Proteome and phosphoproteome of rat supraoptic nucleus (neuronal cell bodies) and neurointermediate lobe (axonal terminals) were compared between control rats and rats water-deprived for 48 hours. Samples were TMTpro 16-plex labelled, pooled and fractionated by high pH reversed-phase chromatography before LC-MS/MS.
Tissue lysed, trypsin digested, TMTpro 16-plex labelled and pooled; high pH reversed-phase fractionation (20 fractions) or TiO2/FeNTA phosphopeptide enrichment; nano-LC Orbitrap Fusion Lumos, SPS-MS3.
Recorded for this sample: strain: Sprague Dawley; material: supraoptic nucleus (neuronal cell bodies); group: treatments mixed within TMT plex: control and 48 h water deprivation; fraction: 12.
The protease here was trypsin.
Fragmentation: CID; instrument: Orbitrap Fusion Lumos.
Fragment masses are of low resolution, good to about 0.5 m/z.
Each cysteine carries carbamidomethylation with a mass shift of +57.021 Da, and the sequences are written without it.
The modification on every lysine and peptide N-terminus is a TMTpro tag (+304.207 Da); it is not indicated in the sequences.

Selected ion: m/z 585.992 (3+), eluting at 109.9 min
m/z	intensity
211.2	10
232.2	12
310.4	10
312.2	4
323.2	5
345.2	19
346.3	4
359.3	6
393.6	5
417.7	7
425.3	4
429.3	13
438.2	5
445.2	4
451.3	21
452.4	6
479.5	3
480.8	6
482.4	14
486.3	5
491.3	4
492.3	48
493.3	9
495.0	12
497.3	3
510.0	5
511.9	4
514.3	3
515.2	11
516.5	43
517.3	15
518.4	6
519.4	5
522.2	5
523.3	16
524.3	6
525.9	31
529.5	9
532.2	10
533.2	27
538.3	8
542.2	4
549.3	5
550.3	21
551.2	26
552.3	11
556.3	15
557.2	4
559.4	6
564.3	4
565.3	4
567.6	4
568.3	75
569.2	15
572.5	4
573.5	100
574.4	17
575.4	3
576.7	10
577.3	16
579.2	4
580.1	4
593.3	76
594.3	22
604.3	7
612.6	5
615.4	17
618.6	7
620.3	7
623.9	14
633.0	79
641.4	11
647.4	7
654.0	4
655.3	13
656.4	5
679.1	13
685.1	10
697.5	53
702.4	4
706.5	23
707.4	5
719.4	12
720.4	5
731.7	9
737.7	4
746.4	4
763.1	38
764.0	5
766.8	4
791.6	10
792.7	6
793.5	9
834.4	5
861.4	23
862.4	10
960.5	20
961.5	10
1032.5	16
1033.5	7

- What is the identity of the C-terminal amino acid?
  Arginine, R.

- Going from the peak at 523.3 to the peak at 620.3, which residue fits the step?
  Between the peaks lies a gap of 97.0, matching proline (P), for which the residue mass is 97.1.

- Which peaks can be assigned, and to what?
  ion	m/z
y2 +GR	232.2
y3 +I	345.2
y4 +F	492.3
y5 +T	593.3
y7 +SI	793.5
b2 +FA	523.3
b3 +P	620.3
b4 +V	719.4
b5 +D	834.4
b6²⁺ +E	482.4
b7²⁺ +S	525.9
b9²⁺ +IT	633.0
b11²⁺ +FI	763.1
b12²⁺ +G	791.6
b7-H2O	1032.5
b8-H2O²⁺	573.5
b9-H2O²⁺	623.9
b10-H2O²⁺	697.5
y6 or b10²⁺	706.5
y4 iso1	493.3
b2 iso1	524.3
y5 iso1	594.3
b4 iso1	720.4
b7-H2O iso1	1033.5

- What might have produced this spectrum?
  FAPVDESITFIGR (almost certain)

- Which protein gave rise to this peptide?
  WASH complex subunit 5 (Washc5, A0A8I6AFP0), residues 811 to 823; it is shared, with other genes numbering 1.

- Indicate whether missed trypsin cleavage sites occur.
  None.

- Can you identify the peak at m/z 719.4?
  The peak at m/z 719.4 is the ion b4, which here means the first 4 residues (FAPV), charge 1+.

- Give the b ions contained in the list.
  b2, b3, b4, b5, b6, b7, b9, b11 and b12.